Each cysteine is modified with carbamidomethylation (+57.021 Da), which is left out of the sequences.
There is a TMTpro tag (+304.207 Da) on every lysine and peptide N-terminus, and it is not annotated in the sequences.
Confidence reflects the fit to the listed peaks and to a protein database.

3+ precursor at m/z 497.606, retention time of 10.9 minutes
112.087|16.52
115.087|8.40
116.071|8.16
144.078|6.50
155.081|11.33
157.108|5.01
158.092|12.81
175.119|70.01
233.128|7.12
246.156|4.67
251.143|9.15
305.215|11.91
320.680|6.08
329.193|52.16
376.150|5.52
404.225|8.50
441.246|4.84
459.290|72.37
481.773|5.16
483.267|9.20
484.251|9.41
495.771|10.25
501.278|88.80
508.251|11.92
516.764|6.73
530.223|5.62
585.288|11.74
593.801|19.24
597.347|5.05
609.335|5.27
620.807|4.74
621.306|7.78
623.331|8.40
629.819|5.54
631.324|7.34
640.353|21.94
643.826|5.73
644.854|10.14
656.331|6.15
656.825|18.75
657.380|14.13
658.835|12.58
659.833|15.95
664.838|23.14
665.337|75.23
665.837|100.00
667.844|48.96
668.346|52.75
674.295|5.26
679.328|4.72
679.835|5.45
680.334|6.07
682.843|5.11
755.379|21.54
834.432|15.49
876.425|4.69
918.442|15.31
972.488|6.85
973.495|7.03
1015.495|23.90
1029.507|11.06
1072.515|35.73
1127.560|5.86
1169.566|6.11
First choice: PGPYDRPGTAR
Confidence: secure
Modified residues: only the fixed ones
Molecular formula: C59[13C]7H104N18[15N]2O19
Monoisotopic mass: 1489.7962 Da
Explained intensity: 51%
Cleavages seen: 6 of 10
Organism: Homo sapiens
Order not fixed by the main ion series: P1-G2, P3-D5, G8-T9
Peaks accounted for:
- y5, 501.278
- b2, 459.290
- y1, 175.119
- y6++, 329.193
- y10-NH3, 1072.515
- y9-NH3, 1015.495
- y6-NH3, 640.353
- y7-NH3, 755.379
- imm R-NH3, 112.087
- b5, 834.432
- y8-NH3, 918.442
- y6, 657.380
- y1-NH3, 158.092
- y9-NH3++, 508.251
- cleaved tag, 305.215
- int. GP, 155.081
- b6++, 495.771
- y5-NH3, 484.251
- y5-H2O, 483.267
- y5++, 251.143
- y4, 404.225
- b9++, 623.331
- y9++, 516.764
- y6-NH3++, 320.680
- int. PYD, 376.150
- y1-H2O, 157.108
- y2, 246.156

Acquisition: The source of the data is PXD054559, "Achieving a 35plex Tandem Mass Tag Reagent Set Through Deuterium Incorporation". Source species: Homo sapiens. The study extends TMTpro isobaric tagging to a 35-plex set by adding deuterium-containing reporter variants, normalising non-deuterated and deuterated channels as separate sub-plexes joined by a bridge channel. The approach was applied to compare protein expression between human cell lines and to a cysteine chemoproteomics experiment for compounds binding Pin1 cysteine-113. The proteins underwent trypsin digestion. Method used for fragmentation: HCD.